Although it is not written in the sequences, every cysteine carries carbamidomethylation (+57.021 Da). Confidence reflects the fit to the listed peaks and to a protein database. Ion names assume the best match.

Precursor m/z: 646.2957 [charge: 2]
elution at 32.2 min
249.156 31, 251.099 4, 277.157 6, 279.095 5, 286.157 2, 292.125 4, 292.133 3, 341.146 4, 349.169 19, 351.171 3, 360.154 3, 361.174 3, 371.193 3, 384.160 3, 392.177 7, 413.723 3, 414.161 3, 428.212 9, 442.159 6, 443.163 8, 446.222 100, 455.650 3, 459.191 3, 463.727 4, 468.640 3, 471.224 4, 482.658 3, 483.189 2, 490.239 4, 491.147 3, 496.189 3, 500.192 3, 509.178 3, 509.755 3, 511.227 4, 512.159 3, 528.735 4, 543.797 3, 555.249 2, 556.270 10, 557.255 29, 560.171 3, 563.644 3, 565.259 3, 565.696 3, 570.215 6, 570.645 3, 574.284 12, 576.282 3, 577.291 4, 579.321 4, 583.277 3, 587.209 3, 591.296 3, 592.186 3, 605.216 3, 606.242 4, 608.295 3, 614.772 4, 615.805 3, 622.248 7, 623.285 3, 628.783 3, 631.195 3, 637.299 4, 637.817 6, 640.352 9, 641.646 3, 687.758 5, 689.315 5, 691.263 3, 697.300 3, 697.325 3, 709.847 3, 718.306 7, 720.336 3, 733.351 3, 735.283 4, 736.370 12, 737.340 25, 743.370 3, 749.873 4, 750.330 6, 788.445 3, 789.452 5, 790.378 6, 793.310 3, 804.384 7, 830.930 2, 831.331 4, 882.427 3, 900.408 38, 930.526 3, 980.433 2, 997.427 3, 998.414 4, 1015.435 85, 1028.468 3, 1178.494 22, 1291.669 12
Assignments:
349.169,y(3)
446.222,y(4)
574.284,y(5)
737.340,y(6)
900.408,y(7)
1015.435,y(8)
1178.494,y(9)
277.157,b(2)
392.177,b(3)
555.249,b(4)
718.306,b(5)
428.212,y(4)-H2O
556.270,y(5)-H2O
557.255,y(5)-NH3
997.427,y(8)-H2O
998.414,y(8)-NH3
249.156,a(2)
637.299,precursor-H2O^2
279.095,internal-YD
442.159,internal-YDY
570.215,internal-DYYQ
Best hit: IYDYYQPSDK
Probability correct: 0.99
PTMs: none; Chemical formula: C60H82N12O20; Error: +0.0 ppm; Explained intensity: 59%; Bond coverage: 7 of 9; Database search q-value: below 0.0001; Residues whose order the peaks leave open: S8-K10

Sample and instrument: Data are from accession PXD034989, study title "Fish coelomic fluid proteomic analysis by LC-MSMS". Protease: trypsin. Mass spectrometer: timsTOF Pro.